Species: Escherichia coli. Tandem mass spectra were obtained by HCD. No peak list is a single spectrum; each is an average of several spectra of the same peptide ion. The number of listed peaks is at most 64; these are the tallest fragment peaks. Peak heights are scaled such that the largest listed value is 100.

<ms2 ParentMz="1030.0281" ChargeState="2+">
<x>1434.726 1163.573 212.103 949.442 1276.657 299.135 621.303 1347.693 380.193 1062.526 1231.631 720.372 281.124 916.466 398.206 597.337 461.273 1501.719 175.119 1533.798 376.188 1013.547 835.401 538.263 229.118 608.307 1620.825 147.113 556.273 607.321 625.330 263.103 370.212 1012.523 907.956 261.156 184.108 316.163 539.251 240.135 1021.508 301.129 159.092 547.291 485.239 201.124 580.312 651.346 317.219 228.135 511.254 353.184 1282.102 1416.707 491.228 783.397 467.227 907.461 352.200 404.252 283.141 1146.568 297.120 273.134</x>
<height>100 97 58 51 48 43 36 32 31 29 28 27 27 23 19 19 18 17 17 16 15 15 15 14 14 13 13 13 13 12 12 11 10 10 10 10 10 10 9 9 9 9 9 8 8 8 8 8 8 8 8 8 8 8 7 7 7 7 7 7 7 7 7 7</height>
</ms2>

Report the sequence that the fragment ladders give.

Precursor m/z = 1030.0281, charge = 2+, neutral mass = 2058.042 Da.

For the y series, read from the C-terminus and start from water plus a proton (19.018):
y1 147.113: +128.095 = K
y3 317.219: +170.106 = a gap (could be A + V, or G + L/I, in either order)
y4 404.252: +87.033 = S
y5 461.273: +57.021 = G
y 621.303: +160.030 = a gap (could be C + G, in either order)
y 720.372: +99.069 = V
y 835.401: +115.029 = D
y 949.442: +114.041 = N
y 1062.526: +113.084 = L/I
y 1163.573: +101.047 = T
y 1276.657: +113.084 = L/I
y 1347.693: +71.036 = A
y 1434.726: +87.033 = S
y 1533.798: +99.072 = V
y 1620.825: +87.027 = S
Gap between the last y ion and the whole peptide (MH+): 438.22 = an open gap

Series: b; read from: N-terminus; start: a proton (1.007):
b 228.135: +227.128 = a gap (could be A + R, or L/I + N, or Q + V, in either order)
b 625.330: +397.195 = an open gap
b 783.397: +158.067 = a gap (could be A + S, or G + T, in either order)

The complement of y 1620.825 lies 211.10 from b 228.135: a gap (could be N + P, in either order)

The steps fix <227.128><211.10>SVSALTLNDV<160.030>GS<170.106>K, where a mass stands for residues that they leave open. L is written for L/I.

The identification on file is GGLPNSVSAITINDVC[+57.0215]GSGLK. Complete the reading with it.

GGL weighs 227.127, for the gap of 227.128.
PN weighs 211.096, for the gap of 211.10.
C[+57.0215] weighs 160.031, for the gap of 160.030.
GL weighs 170.106, for the gap of 170.106.
The peptide's calculated mass is 2058.042 Da.

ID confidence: near certain, 99%
Interpreted peaks: 1434.726 y14, 1163.573 y11, 212.103 internal PN, 949.442 y9, 1276.657 y12, 299.135 internal PNS, 621.303 y6, 1347.693 y13, 1062.526 y10, 720.372 y7, 281.124 internal PNS-H2O, 916.466 y18++, 398.206 internal PNSV, 597.337 a7, 461.273 y5, 1533.798 y15, 835.401 y8, 608.307 b7-NH3, 1620.825 y16, 147.113 y1, 556.273 internal PNSVSA, 607.321 b7-H2O, 625.330 b7, 907.956 y18-NH3++, 184.108 internal PN-CO, 1021.508 p-NH3++, 485.239 internal PNSVS, 317.219 y3, 228.135 b3, 1416.707 y14-H2O, 783.397 b9, 907.461 y18-H2O++, 404.252 y4